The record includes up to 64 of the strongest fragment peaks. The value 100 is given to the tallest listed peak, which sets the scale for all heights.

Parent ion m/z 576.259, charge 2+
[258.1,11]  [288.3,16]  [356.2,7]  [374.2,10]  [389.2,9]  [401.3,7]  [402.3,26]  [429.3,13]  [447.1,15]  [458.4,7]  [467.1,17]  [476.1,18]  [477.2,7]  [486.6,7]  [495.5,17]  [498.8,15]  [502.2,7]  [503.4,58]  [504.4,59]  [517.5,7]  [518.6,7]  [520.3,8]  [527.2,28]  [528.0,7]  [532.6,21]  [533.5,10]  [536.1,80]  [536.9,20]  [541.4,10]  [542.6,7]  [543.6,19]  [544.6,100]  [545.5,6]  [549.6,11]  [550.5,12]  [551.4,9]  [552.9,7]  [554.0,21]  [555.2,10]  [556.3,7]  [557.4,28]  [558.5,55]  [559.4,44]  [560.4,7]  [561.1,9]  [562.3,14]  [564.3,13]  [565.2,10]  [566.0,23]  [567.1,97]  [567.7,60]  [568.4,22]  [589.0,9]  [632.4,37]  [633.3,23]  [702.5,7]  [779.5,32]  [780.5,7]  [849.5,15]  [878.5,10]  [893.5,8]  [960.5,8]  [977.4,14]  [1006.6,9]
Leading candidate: SGGGNM(+15.99)ETNIR
Estimated probability: 99%
Mods: oxidation on M6 | Calculated mass: 1150.5037 Da | Matched intensity: 31%
Interpreted peaks: y2 at 288.3; y3 at 402.3; y4 at 503.4; y5 at 632.4; y6 at 779.5; y7 at 893.5; y8++ at 476.1; y9++ at 504.4; b6 at 520.3; b10 at 977.4; b5-NH3 at 356.2; b6-H2O at 502.2; b10-NH3 at 960.5; precursor-H2O++ at 567.1; y6 isotope at 780.5

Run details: Conditions of this sample: run type: fraction series; organism: Methanosaeta and Candidatus Velamenicoccus archaeovorus (enrichment culture); material: cells; medium: methanogenic medium with limonene as carbon source; fraction: gel slice 10. The digesting enzyme was trypsin. Instrument used: LTQ Orbitrap Velos. Fragmentation used: CID. Fragments were measured at unit resolution, so match them within 0.5 m/z.